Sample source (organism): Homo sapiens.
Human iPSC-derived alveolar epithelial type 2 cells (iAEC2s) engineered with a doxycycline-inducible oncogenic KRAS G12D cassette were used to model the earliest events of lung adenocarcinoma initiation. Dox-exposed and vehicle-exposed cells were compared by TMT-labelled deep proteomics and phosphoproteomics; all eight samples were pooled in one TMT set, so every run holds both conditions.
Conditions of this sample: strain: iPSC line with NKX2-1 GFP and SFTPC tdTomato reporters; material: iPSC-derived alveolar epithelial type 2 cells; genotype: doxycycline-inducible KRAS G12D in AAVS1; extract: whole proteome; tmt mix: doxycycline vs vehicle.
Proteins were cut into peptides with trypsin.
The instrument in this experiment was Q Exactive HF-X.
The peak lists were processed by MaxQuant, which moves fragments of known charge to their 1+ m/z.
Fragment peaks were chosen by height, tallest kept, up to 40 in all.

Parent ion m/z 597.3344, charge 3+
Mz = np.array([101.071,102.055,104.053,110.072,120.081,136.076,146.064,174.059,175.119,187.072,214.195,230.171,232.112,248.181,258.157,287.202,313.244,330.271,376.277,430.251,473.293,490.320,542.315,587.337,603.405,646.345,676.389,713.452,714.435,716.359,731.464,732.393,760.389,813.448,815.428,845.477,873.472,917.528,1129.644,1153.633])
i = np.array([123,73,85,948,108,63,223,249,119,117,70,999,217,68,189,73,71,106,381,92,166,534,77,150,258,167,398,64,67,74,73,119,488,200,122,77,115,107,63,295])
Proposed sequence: (ac)-MDK(tmt)NIGEQLNK(tmt)
Posterior probability: 99%
Could also be: none
PTMs: acetylation on the N-terminus, a TMT 6/10/11-plex tag on K3 and a TMT 6/10/11-plex tag on K11
Chemical formula: C71[13C]8H134N18[15N]2O24S
Share of listed intensity explained: 57%
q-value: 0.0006
Species: Homo sapiens
Neutral mass: 1788.981 Da
Residues whose order the peaks leave open: D2-K3, G6-E7
What each peak is:
230.171,cleaved tag
490.320,y2
760.389,b4
376.277,y1
603.405,y3
174.059,b1
146.064,a1
646.345,b3
473.293,y2-NH3
587.337,DK(tmt)N internal
101.071,immonium Q
732.393,a4
873.472,b5
917.528,y6
104.053,immonium M
845.477,a5
731.464,y4
102.055,immonium E
714.435,y4-NH3
713.452,y4-H2O